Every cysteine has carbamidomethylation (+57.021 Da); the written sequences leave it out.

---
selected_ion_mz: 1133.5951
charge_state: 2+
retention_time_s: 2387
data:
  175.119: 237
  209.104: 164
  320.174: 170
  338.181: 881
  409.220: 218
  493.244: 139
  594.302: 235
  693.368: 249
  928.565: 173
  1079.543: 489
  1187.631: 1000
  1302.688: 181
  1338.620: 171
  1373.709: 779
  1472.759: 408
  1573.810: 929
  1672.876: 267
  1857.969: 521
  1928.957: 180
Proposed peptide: SIHAGQVTVADGSDLAAQKLER [0.90]
Modified residues: none
Explained intensity: 96%
Bond coverage: 10 of 21
Precursor neutral mass: 2265.176 Da
Residues the ladder does not order: S1-H3, G5-Q6, G12-D14, L15-E21
Peak assignments: 175.119 (y1) | 209.104 (HA internal) | 320.174 (b3-H2O) | 338.181 (b3) | 409.220 (b4) | 594.302 (b6) | 693.368 (b7) | 928.565 (y8) | 1079.543 (b11) | 1187.631 (y11) | 1302.688 (y12) | 1338.620 (b14) | 1373.709 (y13) | 1472.759 (y14) | 1573.810 (y15) | 1672.876 (y16) | 1857.969 (y18)

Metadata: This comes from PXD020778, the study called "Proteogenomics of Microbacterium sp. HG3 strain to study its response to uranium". The sample was taken from Microbacterium sp. Sample details: strain: HG3. Cleavage enzyme: trypsin. Instrument of acquisition: Q Exactive HF.